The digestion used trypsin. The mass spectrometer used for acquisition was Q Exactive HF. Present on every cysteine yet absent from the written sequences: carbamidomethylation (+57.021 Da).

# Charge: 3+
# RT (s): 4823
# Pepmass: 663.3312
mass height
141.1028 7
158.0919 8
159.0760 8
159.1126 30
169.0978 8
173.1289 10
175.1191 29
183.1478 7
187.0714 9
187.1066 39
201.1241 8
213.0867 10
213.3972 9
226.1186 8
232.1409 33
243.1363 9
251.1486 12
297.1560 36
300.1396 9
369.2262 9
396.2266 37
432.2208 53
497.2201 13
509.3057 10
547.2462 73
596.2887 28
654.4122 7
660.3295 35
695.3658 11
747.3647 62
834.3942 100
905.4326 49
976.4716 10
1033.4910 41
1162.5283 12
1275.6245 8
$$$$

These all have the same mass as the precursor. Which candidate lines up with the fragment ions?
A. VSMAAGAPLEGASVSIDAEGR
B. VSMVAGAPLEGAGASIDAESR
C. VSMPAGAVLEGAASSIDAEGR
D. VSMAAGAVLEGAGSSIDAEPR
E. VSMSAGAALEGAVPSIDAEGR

Selected: C, VSMPAGAVLEGAASSIDAEGR. Matched b and y ion counts: 7 for A, 7 for B, 13 for C, 2 for D and 7 for E.

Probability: 99%
Assigned peaks: 834.3942 y8, 547.2462 y5, 747.3647 y7, 432.2208 y4, 905.4326 y9, 1033.4910 y11, 187.1066 b2, 396.2266 internal PAGAV, 297.1560 internal PAGA, 660.3295 y6, 232.1409 y2, 159.1126 a2, 175.1191 y1, 596.2887 b7-H2O, 1162.5283 y12, 976.4716 y10, 173.1289 internal SI-CO, 509.3057 internal PAGAVL, 243.1363 internal LE, 187.0714 internal EG, 300.1396 b3-H2O, 169.0978 b2-H2O, 159.0760 internal AS, 201.1241 internal SI, 226.1186 internal PAG, 158.0919 y1-NH3, 1275.6245 y13